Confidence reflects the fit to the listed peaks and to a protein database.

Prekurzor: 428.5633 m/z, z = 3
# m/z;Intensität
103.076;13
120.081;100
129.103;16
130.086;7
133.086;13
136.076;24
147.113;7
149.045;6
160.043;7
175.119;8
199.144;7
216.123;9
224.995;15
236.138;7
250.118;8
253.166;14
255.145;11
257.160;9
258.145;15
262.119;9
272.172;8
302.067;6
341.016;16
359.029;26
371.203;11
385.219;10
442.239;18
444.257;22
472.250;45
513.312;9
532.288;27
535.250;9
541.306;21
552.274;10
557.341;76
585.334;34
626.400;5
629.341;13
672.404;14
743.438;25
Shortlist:
- LRDSLFNYQK [secure, 99%]
Chemical formula: C58H90N16O17 | Theoretical neutral mass: 1282.6670 Da | Cleavages seen: 5 of 9
Peak assignments: 147.113 is y(1); 552.274 is y(4); 385.219 is b(3); 472.250 is b(4); 585.334 is b(5); 129.103 is y(1)-H2O; 130.086 is y(1)-NH3; 257.160 is y(2)-H2O; 258.145 is y(2)-NH3; 535.250 is y(4)-NH3; 253.166 is b(2)-NH3; 444.257 is a(4); 557.341 is a(5); 120.081 is immonium F; 136.076 is immonium Y
Another precursor seems to contribute: RVDAVIPPYPR (3+, m/z 428.25): 175.119 is y(1); 272.172 is y(2); 371.203 is b(3); 442.239 is b(4); 532.288 is y(4); 541.306 is b(5); 629.341 is y(5)

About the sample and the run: Protein digestion was performed with trypsin. The instrument was Q Exactive HF.